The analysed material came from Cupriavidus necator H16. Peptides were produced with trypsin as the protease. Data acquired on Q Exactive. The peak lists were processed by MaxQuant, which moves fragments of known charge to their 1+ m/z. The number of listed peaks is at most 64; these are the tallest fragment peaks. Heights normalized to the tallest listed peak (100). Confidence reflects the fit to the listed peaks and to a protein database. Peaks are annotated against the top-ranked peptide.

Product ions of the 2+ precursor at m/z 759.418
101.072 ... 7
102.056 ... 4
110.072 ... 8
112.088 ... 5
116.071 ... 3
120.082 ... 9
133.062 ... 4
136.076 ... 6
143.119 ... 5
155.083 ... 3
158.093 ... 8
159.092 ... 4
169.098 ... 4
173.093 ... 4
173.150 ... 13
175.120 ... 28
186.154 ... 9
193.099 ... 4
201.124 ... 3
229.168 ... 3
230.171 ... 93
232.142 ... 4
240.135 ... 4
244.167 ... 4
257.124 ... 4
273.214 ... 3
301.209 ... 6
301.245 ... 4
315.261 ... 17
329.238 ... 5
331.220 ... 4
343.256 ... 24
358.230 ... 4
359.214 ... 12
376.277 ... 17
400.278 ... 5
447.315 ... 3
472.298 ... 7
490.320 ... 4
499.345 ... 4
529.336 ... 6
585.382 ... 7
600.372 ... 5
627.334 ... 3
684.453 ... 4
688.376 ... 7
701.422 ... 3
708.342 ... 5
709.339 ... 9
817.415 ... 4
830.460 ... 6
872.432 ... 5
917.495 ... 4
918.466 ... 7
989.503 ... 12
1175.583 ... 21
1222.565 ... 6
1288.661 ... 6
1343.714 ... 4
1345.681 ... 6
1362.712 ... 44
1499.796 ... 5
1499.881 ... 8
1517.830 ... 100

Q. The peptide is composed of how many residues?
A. The peptide has 11 residues.

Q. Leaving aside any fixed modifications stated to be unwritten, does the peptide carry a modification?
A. Yes; a TMT 6/10/11-plex tag on the N-terminus.

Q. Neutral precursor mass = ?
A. Computed: 1516.821 Da. Method: (m/z − 1.00728) × 2.

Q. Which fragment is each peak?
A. immonium Q 101.072 | immonium E 102.056 | immonium R-NH3 112.088 | y1-NH3 158.093 | immonium W 159.092 | y1 175.120 | cleaved tag 230.171 | a1 315.261 | b1 343.256 | b2 529.336 | b3 600.372 | y6 688.376 | b4 701.422 | y7 817.415 | b5 830.460 | b6 917.495 | y8 918.466 | y9 989.503 | y10 1175.583 | b10 1343.714 | parent 1517.830

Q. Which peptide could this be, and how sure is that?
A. (tmt)-LWATESAQQVR [very strong]

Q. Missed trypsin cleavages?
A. No site was missed.

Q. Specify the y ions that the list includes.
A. y1, y6, y7, y8, y9 and y10.

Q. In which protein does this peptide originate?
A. Conserved hypothetical membrane protein (H16_B2071, Q0JZH1), residues 638 to 648.